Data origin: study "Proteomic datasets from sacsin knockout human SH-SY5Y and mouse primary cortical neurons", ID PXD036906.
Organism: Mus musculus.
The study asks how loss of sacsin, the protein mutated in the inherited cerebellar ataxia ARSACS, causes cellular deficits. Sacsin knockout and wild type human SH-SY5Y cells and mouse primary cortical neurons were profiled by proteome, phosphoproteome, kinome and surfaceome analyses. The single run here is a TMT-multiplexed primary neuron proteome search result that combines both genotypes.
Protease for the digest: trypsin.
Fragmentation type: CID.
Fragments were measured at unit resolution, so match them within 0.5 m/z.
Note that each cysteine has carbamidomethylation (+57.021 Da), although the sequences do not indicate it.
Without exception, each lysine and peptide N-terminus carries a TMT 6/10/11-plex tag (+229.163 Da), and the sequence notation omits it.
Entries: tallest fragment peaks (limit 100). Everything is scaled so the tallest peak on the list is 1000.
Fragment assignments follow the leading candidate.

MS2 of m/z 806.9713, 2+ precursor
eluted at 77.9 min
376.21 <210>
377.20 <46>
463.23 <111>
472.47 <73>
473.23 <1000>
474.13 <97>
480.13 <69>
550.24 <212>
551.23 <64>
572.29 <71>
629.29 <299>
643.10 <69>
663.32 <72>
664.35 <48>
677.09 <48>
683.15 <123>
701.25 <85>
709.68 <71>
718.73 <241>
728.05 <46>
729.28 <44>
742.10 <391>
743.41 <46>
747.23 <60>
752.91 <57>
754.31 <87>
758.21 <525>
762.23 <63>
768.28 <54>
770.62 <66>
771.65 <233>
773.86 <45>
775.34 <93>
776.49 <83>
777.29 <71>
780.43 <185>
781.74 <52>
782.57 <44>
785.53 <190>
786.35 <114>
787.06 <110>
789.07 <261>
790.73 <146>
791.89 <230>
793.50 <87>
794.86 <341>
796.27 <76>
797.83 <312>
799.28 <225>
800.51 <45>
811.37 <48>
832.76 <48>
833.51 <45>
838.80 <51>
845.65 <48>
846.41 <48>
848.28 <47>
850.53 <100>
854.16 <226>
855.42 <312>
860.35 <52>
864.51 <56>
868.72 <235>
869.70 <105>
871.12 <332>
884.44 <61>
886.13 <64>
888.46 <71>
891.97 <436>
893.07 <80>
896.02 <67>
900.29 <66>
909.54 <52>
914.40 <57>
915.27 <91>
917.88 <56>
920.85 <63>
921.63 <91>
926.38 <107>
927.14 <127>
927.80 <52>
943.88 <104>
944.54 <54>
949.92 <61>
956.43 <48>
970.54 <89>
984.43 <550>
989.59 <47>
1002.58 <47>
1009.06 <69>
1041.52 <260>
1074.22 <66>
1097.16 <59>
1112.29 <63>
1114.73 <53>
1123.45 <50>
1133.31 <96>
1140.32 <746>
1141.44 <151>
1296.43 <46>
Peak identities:
376.21	y1 +K
473.23	y2 +P
572.29	y3 +V
629.29	y4 +G
742.10	y5 +L
855.42	y6 +I
970.54	y7 +D
1133.31	y8 +Y
480.13	b2 +SY
643.10	b3 +Y
758.21	b4 +D
871.12	b5 +I
984.43	b6 +L
1041.52	b7 +G
1140.32	b8 +V
797.83	parent-H2O 2+
377.20	y1 iso1
474.13	y2 iso1
1141.44	b8 iso1
Likeliest peptide: SYYDILGVPK
Confidence in the match: 99%
Lower-ranked matches: none
Modifications: only the fixed ones
Formula: C71[13C]8H123N13[15N]2O20
Monoisotopic mass: 1611.9278 Da
Mass error: +0.2 ppm
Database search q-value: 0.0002
From protein: DnaJ homolog subfamily B member 9 (Dnajb9, Q9QYI6)
Position in protein: 26-35
Neutral mass: 1611.928 Da